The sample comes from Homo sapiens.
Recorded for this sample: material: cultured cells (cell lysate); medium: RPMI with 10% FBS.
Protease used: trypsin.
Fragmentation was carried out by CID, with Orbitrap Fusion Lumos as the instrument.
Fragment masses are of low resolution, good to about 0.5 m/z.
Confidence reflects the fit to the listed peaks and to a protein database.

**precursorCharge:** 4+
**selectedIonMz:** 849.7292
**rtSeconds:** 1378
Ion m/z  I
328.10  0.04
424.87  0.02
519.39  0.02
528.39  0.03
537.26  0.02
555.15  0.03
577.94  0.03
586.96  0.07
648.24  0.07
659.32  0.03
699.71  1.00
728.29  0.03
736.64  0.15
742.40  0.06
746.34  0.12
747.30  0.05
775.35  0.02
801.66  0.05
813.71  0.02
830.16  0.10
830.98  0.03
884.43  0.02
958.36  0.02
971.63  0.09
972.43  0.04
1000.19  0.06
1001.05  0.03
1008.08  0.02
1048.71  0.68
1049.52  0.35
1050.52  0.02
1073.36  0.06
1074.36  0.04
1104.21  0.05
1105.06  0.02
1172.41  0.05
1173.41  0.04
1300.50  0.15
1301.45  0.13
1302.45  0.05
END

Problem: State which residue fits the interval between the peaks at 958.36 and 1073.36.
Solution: Delta = 115.00; match: aspartate (D) (residue mass 115.03).

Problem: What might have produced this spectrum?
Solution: (tmt)-ALSGTSPDDVQPGPSVGPPSK(tmt)DK(tmt)DK(tmt)
Probability: 0.99

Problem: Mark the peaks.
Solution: 424.87 = y3^2; 659.32 = b5; 699.71 = b12^2 or y14^3; 746.34 = b6; 747.30 = b6+i; 830.16 = y9^2; 958.36 = b8; 971.63 = y12^2; 1000.19 = y13^2; 1048.71 = y14^2; 1073.36 = b9; 1074.36 = b9+i; 1172.41 = b10; 1173.41 = b10+i; 1300.50 = b11; 1301.45 = b11+i

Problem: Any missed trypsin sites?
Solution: n = 2; after K21 and K23.